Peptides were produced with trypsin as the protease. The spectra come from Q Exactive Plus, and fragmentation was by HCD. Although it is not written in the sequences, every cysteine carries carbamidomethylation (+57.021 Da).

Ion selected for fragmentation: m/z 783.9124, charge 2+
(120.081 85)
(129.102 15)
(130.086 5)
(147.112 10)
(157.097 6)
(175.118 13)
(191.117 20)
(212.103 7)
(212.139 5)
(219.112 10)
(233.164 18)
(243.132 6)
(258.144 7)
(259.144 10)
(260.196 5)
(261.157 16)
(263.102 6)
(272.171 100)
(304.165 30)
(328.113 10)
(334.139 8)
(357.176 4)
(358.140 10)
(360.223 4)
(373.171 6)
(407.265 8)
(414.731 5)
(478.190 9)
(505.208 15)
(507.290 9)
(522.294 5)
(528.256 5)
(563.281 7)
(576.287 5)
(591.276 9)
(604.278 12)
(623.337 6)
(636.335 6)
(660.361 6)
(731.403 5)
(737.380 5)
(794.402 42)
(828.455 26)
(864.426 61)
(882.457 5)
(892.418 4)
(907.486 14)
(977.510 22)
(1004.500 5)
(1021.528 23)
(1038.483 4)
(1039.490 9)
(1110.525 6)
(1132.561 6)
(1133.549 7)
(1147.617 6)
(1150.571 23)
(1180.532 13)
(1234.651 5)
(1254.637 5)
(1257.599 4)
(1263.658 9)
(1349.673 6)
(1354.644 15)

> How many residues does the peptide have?
A total of 14 residues.

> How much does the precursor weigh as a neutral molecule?
(m/z − 1.00728) × 2 = 1565.810 Da.

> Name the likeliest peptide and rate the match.
GVFLENLGNTDFIK, 0.99

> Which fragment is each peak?
120.081 [immonium F], 129.102 [a2], 130.086 [y1-NH3], 147.112 [y1], 157.097 [b2], 260.196 [y2], 304.165 [b3], 357.176 [internal LEN], 407.265 [y3], 522.294 [y4], 623.337 [y5], 737.380 [y6], 794.402 [y7], 907.486 [y8], 1004.500 [y9-NH3], 1021.528 [y9], 1132.561 [y10-H2O], 1133.549 [y10-NH3], 1150.571 [y10], 1263.658 [y11]
Probably co-isolated: AFDSGIIPMEFVNK (2+, m/z 784.40): 219.112 [b2], 261.157 [y2], 334.139 [b3], 360.223 [y3], 478.190 [b5], 507.290 [y4], 591.276 [b6], 636.335 [y5], 864.426 [y7], 977.510 [y8], 1147.617 [y10], 1234.651 [y11], 1349.673 [y12]